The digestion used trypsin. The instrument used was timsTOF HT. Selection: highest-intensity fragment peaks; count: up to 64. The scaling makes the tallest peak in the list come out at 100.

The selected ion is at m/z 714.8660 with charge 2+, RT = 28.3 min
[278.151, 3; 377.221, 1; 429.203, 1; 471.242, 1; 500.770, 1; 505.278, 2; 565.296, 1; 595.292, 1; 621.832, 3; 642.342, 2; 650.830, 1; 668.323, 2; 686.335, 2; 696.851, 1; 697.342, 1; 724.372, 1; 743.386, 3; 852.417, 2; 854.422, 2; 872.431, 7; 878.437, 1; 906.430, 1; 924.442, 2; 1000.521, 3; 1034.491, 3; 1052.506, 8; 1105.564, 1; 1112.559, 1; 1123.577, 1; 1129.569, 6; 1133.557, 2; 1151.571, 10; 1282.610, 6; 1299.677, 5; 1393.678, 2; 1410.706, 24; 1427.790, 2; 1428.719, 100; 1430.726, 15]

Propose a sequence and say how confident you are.
EGIEKETHQVMK
Conf.: confident
Next best: nothing close

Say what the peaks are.
278.151 -> y2, 377.221 -> y3, 505.278 -> y4, 642.342 -> y5, 743.386 -> y6, 872.431 -> y7, 1000.521 -> y8, 500.770 -> y8(2+), 1129.569 -> y9, 565.296 -> y9(2+), 621.832 -> y10(2+), 1299.677 -> y11, 429.203 -> b4, 686.335 -> b6, 924.442 -> b8, 1052.506 -> b9, 1151.571 -> b10, 1282.610 -> b11, 854.422 -> y7-18, 1112.559 -> y9-17, 668.323 -> b6-18, 906.430 -> b8-18, 1034.491 -> b9-18, 1133.557 -> b10-18, 1123.577 -> a10, 1428.719 -> precursor

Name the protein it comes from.
RidA family protein (D1631_01585, A0A3M7TCN2), residues 44 to 55.

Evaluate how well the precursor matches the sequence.
Calc. m/z 714.8612, error +6.7 ppm.